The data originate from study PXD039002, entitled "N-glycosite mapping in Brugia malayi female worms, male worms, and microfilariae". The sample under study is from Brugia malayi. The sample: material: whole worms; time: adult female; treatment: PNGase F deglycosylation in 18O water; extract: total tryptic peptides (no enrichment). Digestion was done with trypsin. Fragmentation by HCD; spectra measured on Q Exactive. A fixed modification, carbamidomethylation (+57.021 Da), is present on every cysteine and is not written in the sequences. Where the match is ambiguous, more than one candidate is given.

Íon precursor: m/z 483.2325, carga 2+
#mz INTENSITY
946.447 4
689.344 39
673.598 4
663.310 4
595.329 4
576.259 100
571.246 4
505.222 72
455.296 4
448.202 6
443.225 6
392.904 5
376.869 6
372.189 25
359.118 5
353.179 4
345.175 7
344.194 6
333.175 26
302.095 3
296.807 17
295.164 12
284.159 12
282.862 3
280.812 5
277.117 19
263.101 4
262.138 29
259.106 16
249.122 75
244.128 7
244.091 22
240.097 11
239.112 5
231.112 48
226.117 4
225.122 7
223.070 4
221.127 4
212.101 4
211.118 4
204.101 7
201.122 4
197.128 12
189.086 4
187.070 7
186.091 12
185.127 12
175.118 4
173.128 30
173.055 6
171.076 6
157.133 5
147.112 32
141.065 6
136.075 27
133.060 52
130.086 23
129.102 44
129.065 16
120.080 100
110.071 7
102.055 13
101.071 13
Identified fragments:
101.07 → int(AG-CO)
102.06 → a1
120.08 → immonium F
129.07 → int(AG)
129.10 → y1-H2O
130.09 → y1-NH3
147.11 → y1
157.13 → int(LA-CO)
173.06 → int(GD)
185.13 → int(LA)
187.07 → int(DA)
244.09 → int(AGD)
244.13 → y2-H2O
249.12 → a2
259.11 → b2-H2O
262.14 → y2
277.12 → b2
302.10 → int(DAD)
333.18 → y3
345.18 → y7^2
359.12 → int(GDAD)
372.19 → b3-H2O
443.23 → b4-H2O
448.20 → y4
505.22 → y5
576.26 → y6
689.34 → y7
Peptide candidates:
1. EFLAGDADK: 0.99
PTMs: none; Bond coverage: 7 of 8; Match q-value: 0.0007; From protein: Oxidored_FMN domain-containing protein (Bm7866, A0A4E9ETA3); Species: Brugia malayi; Precursor neutral mass: 964.450 Da; Order not shown by the fragments: E1-F2